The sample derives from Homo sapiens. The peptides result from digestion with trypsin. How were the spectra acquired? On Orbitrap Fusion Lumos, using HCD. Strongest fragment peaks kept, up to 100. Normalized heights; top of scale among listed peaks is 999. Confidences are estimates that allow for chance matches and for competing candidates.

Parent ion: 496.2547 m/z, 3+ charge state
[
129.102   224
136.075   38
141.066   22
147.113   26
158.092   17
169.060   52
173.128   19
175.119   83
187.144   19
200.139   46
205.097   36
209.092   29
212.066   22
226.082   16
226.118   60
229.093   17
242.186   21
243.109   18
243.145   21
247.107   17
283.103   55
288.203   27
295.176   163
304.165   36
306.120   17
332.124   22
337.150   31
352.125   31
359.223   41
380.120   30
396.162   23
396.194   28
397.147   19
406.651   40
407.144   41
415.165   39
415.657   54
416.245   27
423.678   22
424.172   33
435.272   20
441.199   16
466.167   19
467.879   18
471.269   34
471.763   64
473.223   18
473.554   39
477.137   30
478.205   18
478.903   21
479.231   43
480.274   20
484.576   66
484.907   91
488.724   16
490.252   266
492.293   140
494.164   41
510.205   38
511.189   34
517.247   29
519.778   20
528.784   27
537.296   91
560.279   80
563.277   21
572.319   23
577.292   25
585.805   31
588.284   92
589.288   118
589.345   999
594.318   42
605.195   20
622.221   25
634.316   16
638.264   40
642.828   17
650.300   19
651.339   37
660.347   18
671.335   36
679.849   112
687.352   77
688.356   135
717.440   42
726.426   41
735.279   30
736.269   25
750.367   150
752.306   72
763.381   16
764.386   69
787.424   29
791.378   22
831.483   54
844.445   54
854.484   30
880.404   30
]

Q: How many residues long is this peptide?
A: A total of 13 residues.

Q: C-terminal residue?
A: The residue is arginine (R).

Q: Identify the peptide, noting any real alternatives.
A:
* QGNNNQNKPGFLR (0.99)

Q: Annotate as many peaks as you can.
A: 158.092 a2+, 169.060 b2-NH3+, 175.119 y1+, 205.097 internal GF, 229.093 internal NN, 243.109 internal NQ, 243.145 internal NK, 283.103 b3-NH3+, 288.203 y2+, 295.176 y5++, 359.223 y6++, 396.162 b4-H2O+, 397.147 b4-NH3+, 416.245 y7++, 435.272 y3+, 441.199 b8-NH3++, 471.763 y8-NH3++, 480.274 y8++, 490.252 p-H2O+++, 492.293 y4+, 510.205 b5-H2O+, 511.189 b5-NH3+, 528.784 y9-NH3++, 537.296 y9++, 572.319 y5-NH3+, 585.805 y10-NH3++, 589.345 y5+, 594.318 y10++, 638.264 b6-H2O+, 642.828 y11-NH3++, 651.339 y11++, 671.335 y12-NH3++, 679.849 y12++, 717.440 y6+, 752.306 b7-H2O+, 831.483 y7+, 880.404 b8-H2O+

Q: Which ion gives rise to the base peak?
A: m/z 589.345 = y5+; the last 5 residues (PGFLR), charge 1+.

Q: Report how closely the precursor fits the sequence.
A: From the calculated m/z, 496.2552, an error of -0.9 ppm follows.